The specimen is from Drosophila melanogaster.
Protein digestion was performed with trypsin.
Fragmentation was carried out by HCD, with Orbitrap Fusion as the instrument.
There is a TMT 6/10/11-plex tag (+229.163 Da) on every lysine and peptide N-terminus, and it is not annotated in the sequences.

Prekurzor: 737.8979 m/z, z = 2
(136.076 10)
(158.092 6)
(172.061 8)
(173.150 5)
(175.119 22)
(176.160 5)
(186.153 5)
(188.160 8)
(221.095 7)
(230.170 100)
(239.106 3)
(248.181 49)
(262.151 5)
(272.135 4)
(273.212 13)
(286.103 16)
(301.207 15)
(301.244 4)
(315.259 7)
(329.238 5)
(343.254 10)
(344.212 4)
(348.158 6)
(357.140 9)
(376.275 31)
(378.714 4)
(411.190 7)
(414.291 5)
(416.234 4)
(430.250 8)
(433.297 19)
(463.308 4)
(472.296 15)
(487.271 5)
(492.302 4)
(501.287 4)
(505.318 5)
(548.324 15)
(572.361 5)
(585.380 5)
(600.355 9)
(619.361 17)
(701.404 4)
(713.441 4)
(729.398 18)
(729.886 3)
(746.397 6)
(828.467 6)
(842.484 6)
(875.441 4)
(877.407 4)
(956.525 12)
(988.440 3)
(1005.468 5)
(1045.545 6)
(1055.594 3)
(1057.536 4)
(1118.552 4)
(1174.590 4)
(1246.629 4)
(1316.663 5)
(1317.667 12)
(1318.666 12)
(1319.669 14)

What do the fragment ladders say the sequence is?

Precursor neutral mass is 1473.781 Da (m/z 737.8979, charge state 2+).

We read the y series from the C-terminus, starting from water plus a proton (19.018):
y1 175.119: +156.101 = R
y ion 746.397: +571.278 = a gap that this step does not resolve
y ion 875.441: +129.044 = E
y ion 1045.545: +170.104 = perhaps A + V, or G + L/I (order unknown)
y ion 1174.590: +129.045 = E
Whole peptide (MH+) minus the last y ion: 300.20 = A with the terminal +229.16

b-ion ladder, read starting at the N-terminus, from a single proton (1.007):
b1 301.207: +300.200 = A with the terminal +229.16
b2 430.250: +129.043 = E
b3 487.271: +57.021 = G
b4 600.355: +113.084 = L/I
b5 729.398: +129.043 = E
b6 842.484: +113.086 = L/I
b7 956.525: +114.041 = N
b8 1055.594: +99.069 = V
Delta mass, final b ion to full peptide (MH+ minus water): 401.18 = a gap that this step does not resolve

The complement of y 175.119 lies 245.08 from b 1055.594: perhaps M + N (order unknown)

Reading, N- to C-terminus: AEGLELNV[gap 245.08]R (unresolved stretches are given as masses). L stands for leucine or isoleucine, which have the same mass.

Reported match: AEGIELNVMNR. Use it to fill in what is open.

The gap of 245.08 is MN, calculated 245.083.
Its calculated mass is 1473.781 Da, and the precursor gives 1473.781.

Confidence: confident
Annotation:
175.12  y(1) +R
746.40  y(6)
875.44  y(7) +E
1045.55  y(9) +GI
1174.59  y(10) +E
301.21  b(1) +A
430.25  b(2) +E
487.27  b(3) +G
600.36  b(4) +I
729.40  b(5) +E
842.48  b(6) +L
956.53  b(7) +N
1055.59  b(8) +V
158.09  y(1)-NH3
272.14  y(2)-NH3
273.21  a(1)
572.36  a(4)
701.40  a(5)
230.17  tag ion